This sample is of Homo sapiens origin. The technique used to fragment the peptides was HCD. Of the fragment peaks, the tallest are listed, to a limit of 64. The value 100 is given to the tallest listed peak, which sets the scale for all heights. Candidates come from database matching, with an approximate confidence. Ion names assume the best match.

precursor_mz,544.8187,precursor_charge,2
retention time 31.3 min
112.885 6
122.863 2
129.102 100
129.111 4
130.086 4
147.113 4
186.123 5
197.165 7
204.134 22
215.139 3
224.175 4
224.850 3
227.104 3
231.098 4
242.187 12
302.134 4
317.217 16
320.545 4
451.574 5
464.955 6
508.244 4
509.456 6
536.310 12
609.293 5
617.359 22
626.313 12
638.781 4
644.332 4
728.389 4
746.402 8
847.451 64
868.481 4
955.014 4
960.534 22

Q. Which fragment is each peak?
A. y1 147.113, y2 204.134, y3 317.217, y6 617.359, y7 746.402, y8 847.451, y9 960.534, b2 242.187, y1-18 129.102, y1-17 130.086, y2-18 186.123, y7-18 728.389, b2-18 224.175, b8-17 868.481, precursor-17^2 536.310, int LT 215.139, int TE 231.098, int TEA 302.134

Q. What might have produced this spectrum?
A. KLTEATQLGK
Confidence: almost certain, 99%